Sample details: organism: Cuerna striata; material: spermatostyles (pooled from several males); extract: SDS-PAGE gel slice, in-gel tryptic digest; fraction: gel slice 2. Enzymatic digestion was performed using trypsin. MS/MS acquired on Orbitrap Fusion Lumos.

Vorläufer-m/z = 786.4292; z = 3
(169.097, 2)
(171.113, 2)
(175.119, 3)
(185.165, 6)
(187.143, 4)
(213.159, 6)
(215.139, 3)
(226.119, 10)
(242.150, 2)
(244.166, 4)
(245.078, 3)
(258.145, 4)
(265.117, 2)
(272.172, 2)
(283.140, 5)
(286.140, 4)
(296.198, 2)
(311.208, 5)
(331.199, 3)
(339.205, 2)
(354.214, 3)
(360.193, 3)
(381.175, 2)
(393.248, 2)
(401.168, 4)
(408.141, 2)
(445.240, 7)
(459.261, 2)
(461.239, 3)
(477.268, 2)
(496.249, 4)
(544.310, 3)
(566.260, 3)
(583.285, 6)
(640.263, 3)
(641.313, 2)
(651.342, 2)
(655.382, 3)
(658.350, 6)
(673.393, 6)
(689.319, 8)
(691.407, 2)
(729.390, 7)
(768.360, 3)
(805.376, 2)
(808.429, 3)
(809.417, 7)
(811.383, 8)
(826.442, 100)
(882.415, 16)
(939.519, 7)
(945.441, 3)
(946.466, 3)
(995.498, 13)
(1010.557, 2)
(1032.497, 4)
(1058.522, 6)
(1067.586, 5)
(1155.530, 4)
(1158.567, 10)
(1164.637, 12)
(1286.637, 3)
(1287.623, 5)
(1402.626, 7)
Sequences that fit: {"VLYTLTLQSSSPGAIPANVNSPK": "firm"}
Modified residues: none; Precursor error: +0.8 ppm; Intensity explained: 60%; Cleavages seen: 14 of 22; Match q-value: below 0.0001; From protein: Vitellogenin domain-containing protein (g.24574, A0A1B6F8A2); Residues: 201-223; Observed mass: 2356.266 Da; Order not shown by the fragments: V1-L2, Y3-T4, L5-T6, L7-S11, P22-K23
Peak identities: 244.166 = y2+; 331.199 = y3+; 445.240 = y4+; 544.310 = y5+; 658.350 = y6+; 729.390 = y7+; 826.442 = y8+; 939.519 = y9+; 1010.557 = y10+; 1067.586 = y11+; 1164.637 = y12+; 213.159 = b2+; 477.268 = b4+; 691.407 = b6+; 808.429 = y8-H2O+; 809.417 = y8-NH3+; 459.261 = b4-H2O+; 673.393 = b6-H2O+; 185.165 = a2+; 169.097 = internal PA; 187.143 = internal TL-CO; 215.139 = internal TL; 226.119 = internal PGA; 242.150 = internal LQ; 265.117 = internal YT; 283.140 = internal PAN; 339.205 = internal PGAI; 496.249 = internal PANVN; 583.285 = internal PANVNS
Probable second peptide in the scan: AVDEYLAC[Carbamidomethyl]VEFTR [z=2] - 171.113 = b2+; 175.119 = y1+; 286.140 = b3+; 651.342 = y5+; 882.415 = y7+; 995.498 = y8+; 1158.567 = y9+; 1402.626 = y11+